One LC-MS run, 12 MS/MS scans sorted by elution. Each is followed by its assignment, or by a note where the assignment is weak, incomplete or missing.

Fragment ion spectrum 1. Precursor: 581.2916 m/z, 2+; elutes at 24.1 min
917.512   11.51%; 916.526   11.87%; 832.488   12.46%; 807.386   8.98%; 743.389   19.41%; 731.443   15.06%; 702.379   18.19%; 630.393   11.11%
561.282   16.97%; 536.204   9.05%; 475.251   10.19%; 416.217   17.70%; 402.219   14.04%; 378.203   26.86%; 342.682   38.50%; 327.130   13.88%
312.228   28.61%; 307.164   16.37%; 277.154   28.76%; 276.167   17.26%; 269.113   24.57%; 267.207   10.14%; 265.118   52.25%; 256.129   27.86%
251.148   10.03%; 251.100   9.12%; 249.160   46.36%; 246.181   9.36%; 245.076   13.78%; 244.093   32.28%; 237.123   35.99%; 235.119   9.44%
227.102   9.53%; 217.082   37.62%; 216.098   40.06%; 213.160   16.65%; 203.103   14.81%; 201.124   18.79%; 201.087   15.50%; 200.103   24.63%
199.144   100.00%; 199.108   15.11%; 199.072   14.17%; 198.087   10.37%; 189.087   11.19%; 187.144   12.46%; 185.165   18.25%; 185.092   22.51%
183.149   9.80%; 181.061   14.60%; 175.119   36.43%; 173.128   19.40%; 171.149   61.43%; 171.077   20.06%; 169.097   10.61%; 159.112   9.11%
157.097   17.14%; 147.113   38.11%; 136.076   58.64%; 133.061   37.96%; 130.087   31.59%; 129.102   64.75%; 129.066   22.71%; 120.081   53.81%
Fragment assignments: 175.119 [y1] | 561.282 [y5] | 807.386 [y7] | 185.092 [b2] | 256.129 [b3] | 743.389 [y7-64] | 157.097 [a2]
Shortlist:
#1 SPAVVM[Oxidation]PTMGR: 45%

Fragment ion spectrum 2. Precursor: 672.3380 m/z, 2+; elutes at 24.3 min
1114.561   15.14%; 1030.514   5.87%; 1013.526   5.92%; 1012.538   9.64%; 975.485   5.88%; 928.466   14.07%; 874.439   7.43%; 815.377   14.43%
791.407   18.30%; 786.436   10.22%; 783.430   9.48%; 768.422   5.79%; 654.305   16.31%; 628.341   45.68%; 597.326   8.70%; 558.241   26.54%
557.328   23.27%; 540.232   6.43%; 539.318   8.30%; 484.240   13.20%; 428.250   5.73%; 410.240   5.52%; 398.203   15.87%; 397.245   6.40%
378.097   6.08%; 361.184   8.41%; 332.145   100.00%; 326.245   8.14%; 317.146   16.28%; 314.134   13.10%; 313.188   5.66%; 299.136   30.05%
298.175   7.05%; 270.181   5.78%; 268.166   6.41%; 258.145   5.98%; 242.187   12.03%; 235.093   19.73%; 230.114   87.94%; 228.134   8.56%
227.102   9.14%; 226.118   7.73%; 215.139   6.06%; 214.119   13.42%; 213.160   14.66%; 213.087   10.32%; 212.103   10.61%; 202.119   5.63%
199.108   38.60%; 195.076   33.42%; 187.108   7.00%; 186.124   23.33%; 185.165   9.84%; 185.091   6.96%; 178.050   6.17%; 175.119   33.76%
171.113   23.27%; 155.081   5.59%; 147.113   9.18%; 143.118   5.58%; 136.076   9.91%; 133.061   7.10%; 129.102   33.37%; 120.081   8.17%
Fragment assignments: 235.093 [y2] | 332.145 [y3] | 558.241 [y5] | 815.377 [y7] | 928.466 [y8] | 1114.561 [y10] | 230.114 [b2] | 317.146 [b3] | 786.436 [b7] | 1012.538 [b9] | 314.134 [y3-18] | 540.232 [y5-18] | 212.103 [b2-18] | 213.087 [b2-17] | 299.136 [b3-18] | 398.203 [b4-18] | 768.422 [b7-18] | 202.119 [a2] | 171.113 [int PT-28] | 185.165 [int VL-28] | 187.108 [int SV] | 199.108 [int PT] | 213.160 [int VL] | 227.102 [int EP] | 242.187 [int LK] | 258.145 [int KE] | 428.250 [int QSVL] | 484.240 [int KEPE]
Shortlist:
#1 TQSVLKEPEPTD: 99%

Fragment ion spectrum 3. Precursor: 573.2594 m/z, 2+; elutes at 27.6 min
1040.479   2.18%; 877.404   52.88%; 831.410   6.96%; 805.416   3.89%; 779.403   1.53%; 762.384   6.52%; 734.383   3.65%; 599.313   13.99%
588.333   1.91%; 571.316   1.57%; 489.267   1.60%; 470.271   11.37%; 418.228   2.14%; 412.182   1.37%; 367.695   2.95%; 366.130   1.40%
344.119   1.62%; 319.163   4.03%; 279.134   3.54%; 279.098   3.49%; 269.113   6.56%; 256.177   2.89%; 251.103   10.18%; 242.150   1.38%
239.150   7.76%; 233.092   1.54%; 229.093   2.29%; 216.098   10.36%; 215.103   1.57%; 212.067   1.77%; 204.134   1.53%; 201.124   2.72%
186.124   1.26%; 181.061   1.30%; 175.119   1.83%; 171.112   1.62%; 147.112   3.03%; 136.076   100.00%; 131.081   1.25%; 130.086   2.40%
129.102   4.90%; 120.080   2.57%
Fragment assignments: 269.113 [y2] | 256.177 [b2] | 470.271 [b4] | 599.313 [b5] | 762.384 [b6] | 877.404 [b7] | 251.103 [y2-18] | 366.130 [y3-18] | 239.150 [b2-17] | 571.316 [a5] | 734.383 [a6] | 215.103 [int VD] | 279.098 [int YD] | 136.076 [Imm-Y]
Shortlist:
#1 VRVDEYDYS: 99%

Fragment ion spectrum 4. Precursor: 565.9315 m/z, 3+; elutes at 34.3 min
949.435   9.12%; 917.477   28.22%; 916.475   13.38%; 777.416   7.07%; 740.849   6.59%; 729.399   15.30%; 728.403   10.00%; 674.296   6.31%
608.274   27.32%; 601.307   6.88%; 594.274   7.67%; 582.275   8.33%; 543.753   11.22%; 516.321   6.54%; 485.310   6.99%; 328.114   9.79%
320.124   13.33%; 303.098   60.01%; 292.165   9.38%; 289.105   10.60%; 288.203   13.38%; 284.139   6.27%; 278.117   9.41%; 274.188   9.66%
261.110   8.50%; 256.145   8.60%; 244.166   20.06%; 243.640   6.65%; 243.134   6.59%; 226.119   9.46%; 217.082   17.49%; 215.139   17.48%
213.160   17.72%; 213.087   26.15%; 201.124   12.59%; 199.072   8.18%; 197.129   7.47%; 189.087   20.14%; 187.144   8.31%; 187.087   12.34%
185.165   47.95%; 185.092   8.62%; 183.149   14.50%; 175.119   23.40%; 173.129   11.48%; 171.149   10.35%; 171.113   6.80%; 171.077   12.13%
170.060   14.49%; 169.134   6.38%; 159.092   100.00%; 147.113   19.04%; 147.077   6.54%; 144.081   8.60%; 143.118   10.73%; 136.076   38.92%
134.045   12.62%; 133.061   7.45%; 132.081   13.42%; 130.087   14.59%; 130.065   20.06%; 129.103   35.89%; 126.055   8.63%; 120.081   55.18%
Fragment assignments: 134.045 [y1] | 320.124 [y2] | 916.475 [b8-18] | 159.092 [Imm-W]
Shortlist:
#1 NPQTHLKDPDMVWD: 40%

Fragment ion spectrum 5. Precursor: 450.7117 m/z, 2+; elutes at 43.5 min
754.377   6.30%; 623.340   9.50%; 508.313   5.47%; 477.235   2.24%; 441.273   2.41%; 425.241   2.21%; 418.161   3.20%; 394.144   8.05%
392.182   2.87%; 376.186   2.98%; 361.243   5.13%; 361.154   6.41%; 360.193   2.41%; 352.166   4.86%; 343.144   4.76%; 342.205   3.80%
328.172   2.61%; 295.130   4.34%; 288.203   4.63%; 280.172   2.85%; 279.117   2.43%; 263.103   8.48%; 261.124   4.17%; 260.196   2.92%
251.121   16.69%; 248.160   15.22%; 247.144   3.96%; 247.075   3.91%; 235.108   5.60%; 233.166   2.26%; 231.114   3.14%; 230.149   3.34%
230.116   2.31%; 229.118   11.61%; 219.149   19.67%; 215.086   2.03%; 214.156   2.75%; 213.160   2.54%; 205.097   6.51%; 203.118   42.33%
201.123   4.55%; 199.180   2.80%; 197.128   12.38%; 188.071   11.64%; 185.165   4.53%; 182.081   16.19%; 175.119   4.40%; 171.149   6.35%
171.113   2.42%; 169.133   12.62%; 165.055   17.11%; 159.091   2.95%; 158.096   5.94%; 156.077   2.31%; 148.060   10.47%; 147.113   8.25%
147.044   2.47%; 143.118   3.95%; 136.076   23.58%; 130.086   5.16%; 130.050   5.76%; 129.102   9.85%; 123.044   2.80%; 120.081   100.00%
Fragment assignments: nothing assigned
Shortlist: not identified

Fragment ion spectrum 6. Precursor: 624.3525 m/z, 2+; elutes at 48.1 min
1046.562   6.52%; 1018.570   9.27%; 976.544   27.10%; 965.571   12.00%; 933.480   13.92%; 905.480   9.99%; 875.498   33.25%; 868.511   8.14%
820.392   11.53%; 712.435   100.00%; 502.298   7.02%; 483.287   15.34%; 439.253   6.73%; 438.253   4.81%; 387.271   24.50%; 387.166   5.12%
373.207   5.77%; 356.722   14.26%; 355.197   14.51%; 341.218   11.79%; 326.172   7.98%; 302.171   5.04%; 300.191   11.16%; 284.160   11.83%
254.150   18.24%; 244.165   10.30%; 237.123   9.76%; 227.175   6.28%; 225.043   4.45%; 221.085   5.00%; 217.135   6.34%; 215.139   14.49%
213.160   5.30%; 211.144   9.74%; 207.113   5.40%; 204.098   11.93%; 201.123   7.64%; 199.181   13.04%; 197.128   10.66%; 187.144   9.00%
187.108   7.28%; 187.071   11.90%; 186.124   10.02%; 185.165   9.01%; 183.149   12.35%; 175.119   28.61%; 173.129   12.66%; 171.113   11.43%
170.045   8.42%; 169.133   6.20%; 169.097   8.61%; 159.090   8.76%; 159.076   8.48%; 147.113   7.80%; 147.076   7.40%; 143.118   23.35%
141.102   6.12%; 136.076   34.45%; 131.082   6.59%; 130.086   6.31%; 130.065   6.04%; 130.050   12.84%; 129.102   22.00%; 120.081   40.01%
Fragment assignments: 175.119 [y1] | 387.271 [y3] | 502.298 [y4] | 712.435 [y6] | 356.722 [y6^2] | 875.498 [y7] | 438.253 [y7^2] | 976.544 [y8] | 159.076 [b2] | 373.207 [b4] | 254.150 [b3-18] | 355.197 [b4-18] | 131.082 [a2] | 244.165 [a3] | 173.129 [int SL-28] | 183.149 [int PL-28] | 185.165 [int LV-28] | 187.144 [int LT-28] | 197.128 [int LT-18] | 201.123 [int SL] | 211.144 [int PL] | 213.160 [int LV] | 215.139 [int LT] | 284.160 [int SLT-18] | 302.171 [int SLT] | 326.172 [int PLD] | 439.253 [int PLDL] | 136.076 [Imm-Y]
Shortlist:
#1 ASLTYPLDLVR: 99%

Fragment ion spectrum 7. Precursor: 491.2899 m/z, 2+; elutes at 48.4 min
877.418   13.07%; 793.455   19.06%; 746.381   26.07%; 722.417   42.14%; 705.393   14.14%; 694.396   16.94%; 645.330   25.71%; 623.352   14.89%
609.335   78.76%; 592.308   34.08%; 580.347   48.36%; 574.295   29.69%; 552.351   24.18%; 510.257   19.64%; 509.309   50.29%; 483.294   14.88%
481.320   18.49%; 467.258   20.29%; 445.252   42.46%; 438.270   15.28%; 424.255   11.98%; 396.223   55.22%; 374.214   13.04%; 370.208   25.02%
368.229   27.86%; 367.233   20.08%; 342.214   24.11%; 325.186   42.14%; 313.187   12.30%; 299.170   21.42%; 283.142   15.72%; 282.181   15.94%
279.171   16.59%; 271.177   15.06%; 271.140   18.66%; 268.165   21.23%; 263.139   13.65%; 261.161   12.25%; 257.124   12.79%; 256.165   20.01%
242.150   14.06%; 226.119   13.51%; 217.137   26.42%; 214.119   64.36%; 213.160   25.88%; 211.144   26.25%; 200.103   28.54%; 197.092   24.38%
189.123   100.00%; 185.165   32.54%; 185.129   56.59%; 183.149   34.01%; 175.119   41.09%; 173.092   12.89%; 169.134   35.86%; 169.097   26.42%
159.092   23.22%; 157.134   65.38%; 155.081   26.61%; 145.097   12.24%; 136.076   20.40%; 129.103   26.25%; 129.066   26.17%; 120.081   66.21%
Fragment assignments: 189.123 [y2] | 214.119 [b2] | 424.255 [b4] | 609.335 [b7] | 722.417 [b8] | 793.455 [b9] | 242.150 [y3-18] | 197.092 [b2-17] | 592.308 [b7-17] | 705.393 [b8-17] | 256.165 [int AIA] | 268.165 [int PLG] | 299.170 [int LGGA] | 313.187 [int GAIA] | 325.186 [int NPL] | 396.223 [int PLGGA] | 509.309 [int PLGGAI]
Shortlist:
#1 VNPLGGAIALG: 99%

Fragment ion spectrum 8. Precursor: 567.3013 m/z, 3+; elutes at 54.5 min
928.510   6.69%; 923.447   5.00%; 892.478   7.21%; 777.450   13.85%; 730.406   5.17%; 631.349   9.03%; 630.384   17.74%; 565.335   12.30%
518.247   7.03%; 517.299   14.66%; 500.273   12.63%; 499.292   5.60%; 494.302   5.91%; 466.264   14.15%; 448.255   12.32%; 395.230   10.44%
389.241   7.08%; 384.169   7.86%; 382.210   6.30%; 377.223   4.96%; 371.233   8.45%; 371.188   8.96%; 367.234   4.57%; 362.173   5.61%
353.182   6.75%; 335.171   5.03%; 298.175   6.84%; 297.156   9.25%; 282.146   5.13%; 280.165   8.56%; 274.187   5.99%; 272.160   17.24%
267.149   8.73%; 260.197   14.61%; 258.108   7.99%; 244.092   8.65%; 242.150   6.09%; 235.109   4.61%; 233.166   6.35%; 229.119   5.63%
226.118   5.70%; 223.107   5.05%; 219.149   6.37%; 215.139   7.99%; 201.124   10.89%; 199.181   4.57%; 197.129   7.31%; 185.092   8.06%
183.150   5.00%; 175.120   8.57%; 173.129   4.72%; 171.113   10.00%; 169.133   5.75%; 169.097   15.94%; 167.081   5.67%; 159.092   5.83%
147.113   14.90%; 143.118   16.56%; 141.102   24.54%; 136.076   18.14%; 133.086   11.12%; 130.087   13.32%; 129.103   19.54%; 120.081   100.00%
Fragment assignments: 147.113 [y1] | 260.197 [y2] | 389.241 [y3] | 517.299 [y4] | 630.384 [y5] | 777.450 [y6] | 892.478 [y7] | 169.097 [b2] | 353.182 [b4] | 466.264 [b5] | 565.335 [b6] | 923.447 [b9] | 129.103 [y1-18] | 130.087 [y1-17] | 371.233 [y3-18] | 499.292 [y4-18] | 500.273 [y4-17] | 335.171 [b4-18] | 448.255 [b5-18] | 141.102 [a2] | 167.081 [int PS-18] | 173.129 [int SI-28] | 185.092 [int PS] | 201.124 [int SI] | 242.150 [int LQ] | 244.092 [int NE] | 258.108 [int QE] | 280.165 [int PSI-18] | 282.146 [int PPS] | 298.175 [int PSI] | 395.230 [int PPSI] | 120.081 [Imm-F]
Shortlist:
#1 APPSIVNEDFLQELK: 99%

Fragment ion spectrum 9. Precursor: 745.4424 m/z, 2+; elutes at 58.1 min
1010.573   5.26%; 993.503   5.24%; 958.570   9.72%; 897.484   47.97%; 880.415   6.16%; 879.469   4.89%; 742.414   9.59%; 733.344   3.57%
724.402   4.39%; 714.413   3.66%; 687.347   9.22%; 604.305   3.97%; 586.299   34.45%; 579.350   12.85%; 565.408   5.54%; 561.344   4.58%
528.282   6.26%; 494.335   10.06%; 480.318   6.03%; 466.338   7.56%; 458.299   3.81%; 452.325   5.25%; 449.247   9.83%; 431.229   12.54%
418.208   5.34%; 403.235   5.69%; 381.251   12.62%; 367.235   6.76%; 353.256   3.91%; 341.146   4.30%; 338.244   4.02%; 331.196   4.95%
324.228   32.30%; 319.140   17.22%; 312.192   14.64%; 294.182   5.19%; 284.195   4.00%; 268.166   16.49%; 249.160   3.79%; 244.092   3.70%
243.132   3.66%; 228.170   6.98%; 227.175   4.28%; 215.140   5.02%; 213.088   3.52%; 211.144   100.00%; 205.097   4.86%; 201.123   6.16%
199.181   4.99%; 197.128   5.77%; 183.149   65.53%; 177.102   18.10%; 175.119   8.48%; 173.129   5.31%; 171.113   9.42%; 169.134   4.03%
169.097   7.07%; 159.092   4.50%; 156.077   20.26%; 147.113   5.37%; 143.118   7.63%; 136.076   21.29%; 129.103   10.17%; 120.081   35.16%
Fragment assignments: 156.077 [y1] | 319.140 [y2] | 418.208 [y3] | 586.299 [y5] | 687.347 [y6] | 897.484 [y8] | 449.247 [y8^2] | 1010.573 [y9] | 171.113 [b2] | 367.235 [b4] | 480.318 [b5] | 879.469 [y8-18] | 143.118 [a2] | 452.325 [a5] | 268.166 [int PAV] | 294.182 [int PLT-18] | 312.192 [int PLT] | 324.228 [int PLL] | 431.229 [int PAVY] | 579.350 [int PLTPAV] | 136.076 [Imm-Y]
Shortlist:
#1 LGVPLLPLTPAVYH: 98%

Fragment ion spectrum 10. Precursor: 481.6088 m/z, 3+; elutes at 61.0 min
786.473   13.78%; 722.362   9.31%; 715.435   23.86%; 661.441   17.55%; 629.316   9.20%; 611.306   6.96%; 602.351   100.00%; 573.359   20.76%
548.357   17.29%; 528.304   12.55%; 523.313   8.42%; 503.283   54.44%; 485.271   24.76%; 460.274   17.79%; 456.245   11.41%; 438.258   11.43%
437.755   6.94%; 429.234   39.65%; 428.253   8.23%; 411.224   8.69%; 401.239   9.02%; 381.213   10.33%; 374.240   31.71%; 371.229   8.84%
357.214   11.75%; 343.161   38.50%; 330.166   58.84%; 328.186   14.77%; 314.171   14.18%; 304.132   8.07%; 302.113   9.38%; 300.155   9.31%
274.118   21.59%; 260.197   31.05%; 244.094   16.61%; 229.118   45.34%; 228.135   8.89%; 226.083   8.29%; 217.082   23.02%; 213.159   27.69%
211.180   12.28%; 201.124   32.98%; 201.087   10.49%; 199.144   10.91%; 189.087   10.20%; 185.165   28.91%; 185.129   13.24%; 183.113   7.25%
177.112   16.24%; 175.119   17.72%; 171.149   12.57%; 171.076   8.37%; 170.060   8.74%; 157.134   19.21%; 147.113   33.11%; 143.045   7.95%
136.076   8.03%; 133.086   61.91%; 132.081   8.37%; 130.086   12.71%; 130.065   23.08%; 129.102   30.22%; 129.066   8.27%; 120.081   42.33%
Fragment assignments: 147.113 [y1] | 260.197 [y2] | 374.240 [y3] | 503.283 [y4] | 602.351 [y5] | 715.435 [y6] | 786.473 [y7] | 217.082 [b2] | 330.166 [b3] | 429.234 [b4] | 528.304 [b5] | 129.102 [y1-18] | 130.086 [y1-17] | 357.214 [y3-17] | 485.271 [y4-18] | 411.224 [b4-18] | 189.087 [a2] | 401.239 [a4] | 300.155 [int VEA] | 314.171 [int EAI] | 328.186 [int DLV] | 343.161 [int VEN] | 456.245 [int IVEN]
Shortlist:
#1 TDLVVEAIVENLK: 99%

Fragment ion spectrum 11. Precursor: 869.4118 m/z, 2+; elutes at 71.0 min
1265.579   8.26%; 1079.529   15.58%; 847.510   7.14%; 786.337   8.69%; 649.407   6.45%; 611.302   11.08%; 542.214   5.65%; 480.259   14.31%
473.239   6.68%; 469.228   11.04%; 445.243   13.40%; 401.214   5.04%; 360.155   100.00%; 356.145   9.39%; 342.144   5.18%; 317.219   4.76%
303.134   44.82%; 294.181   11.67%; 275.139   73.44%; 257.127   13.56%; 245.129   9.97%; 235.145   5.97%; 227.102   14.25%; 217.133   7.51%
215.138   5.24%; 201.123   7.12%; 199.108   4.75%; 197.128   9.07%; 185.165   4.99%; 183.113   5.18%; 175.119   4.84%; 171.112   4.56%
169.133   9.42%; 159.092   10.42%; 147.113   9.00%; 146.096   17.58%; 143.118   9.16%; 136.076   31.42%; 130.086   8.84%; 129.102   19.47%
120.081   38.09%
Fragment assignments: 147.113 [y1] | 294.181 [y2] | 480.259 [y3] | 611.302 [y4] | 1079.529 [y8] | 1265.579 [y10] | 303.134 [b2] | 360.155 [b3] | 473.239 [b4] | 129.102 [y1-18] | 130.086 [y1-17] | 342.144 [b3-18] | 275.139 [a2] | 445.243 [a4] | 143.118 [int GI-28] | 171.112 [int GI] | 199.108 [int PE-28] | 227.102 [int PE] | 356.145 [int PEE] | 469.228 [int PEEI] | 120.081 [Imm-F] | 159.092 [Imm-W]
Shortlist:
#1 [Delta:H(2)C(2)]-EFGIADPEEIMWFK: 90%

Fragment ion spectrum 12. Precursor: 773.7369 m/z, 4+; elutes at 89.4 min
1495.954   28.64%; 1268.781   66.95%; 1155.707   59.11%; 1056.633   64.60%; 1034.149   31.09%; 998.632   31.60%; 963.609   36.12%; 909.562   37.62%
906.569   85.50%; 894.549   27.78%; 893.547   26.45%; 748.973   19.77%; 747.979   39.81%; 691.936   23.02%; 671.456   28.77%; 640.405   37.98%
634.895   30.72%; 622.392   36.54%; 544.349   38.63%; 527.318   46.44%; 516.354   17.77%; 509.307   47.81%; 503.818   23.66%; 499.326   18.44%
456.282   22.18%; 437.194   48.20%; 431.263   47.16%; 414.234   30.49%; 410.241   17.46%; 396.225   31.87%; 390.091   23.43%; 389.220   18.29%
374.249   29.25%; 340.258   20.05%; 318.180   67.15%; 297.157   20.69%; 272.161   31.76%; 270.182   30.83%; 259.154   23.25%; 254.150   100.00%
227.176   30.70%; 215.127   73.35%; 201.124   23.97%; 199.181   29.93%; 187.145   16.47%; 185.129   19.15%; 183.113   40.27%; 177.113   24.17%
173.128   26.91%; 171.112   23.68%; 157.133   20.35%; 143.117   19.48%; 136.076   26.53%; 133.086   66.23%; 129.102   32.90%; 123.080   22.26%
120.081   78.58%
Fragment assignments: 374.249 [y3] | 671.456 [y6] | 909.562 [y8] | 1056.633 [y9] | 1155.707 [y10] | 1268.781 [y11] | 634.895 [y11^2] | 747.979 [y13^2] | 906.569 [y16^2] | 998.632 [y18^2] | 1034.149 [y19^2] | 201.124 [b2] | 272.161 [b3] | 527.318 [b6] | 640.405 [b7] | 129.102 [y1-18] | 183.113 [b2-18] | 254.150 [b3-18] | 410.241 [b5-18] | 509.307 [b6-18] | 622.392 [b7-18] | 893.547 [b10-18] | 173.128 [a2] | 499.326 [a6] | 143.117 [int AV-28] | 157.133 [int LA-28] | 171.112 [int AV] | 185.129 [int LA] | 199.181 [int LL-28] | 227.176 [int LL] | 270.182 [int GVL] | 318.180 [int IGF] | 340.258 [int ILI] | 389.220 [int AIGF] | 431.263 [int IGFI] | 120.081 [Imm-F] | 894.549 [b10-18 iso1]
Shortlist:
#1 LSAVGVLLGTLAAIGFILILVFTHLALARK at M+1: 99%

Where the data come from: The sample was obtained from Mus musculus. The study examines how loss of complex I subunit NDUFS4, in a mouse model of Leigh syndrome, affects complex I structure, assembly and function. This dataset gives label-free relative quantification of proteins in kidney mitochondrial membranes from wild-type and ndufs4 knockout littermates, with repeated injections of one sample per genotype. The sample: material: kidney mitochondrial membranes; genotype: wild type; health: healthy; time: age 4-5 weeks. Peptides were generated by digestion with trypsin. Mass spectrometer: Q Exactive HF. Fragmentation method: HCD.